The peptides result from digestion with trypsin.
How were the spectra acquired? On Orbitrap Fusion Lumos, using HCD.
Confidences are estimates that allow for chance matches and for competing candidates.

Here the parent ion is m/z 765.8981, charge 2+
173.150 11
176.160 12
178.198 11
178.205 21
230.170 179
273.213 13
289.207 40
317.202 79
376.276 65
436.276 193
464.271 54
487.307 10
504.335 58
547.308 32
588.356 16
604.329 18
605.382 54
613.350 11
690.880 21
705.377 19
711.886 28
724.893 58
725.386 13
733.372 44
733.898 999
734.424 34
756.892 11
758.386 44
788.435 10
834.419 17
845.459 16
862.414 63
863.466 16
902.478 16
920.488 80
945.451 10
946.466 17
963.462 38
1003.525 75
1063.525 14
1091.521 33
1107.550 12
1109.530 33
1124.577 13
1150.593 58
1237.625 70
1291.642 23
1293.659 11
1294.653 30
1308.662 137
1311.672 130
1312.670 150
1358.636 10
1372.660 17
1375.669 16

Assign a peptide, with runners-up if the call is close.
[TMT6plex]-SFM[Oxidation]GEETQK[TMT6plex]
Estimated confidence: confident
Close rivals: none

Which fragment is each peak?
376.276,y1
504.335,y2
605.382,y3
734.424,y4
863.466,y5
920.488,y6
317.202,b1
464.271,b2
487.307,y2-NH3
588.356,y3-NH3
845.459,y5-H2O
902.478,y6-H2O
1003.525,y7-CH4SO
1150.593,y8-CH4SO
547.308,b3-CH4SO
604.329,b4-CH4SO
733.372,b5-CH4SO
862.414,b6-CH4SO
963.462,b7-CH4SO
1091.521,b8-CH4SO
289.207,a1
436.276,a2
733.898,precursor-CH4SO++
756.892,precursor-H2O++
230.170,whole tag

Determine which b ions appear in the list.
b1 and b2.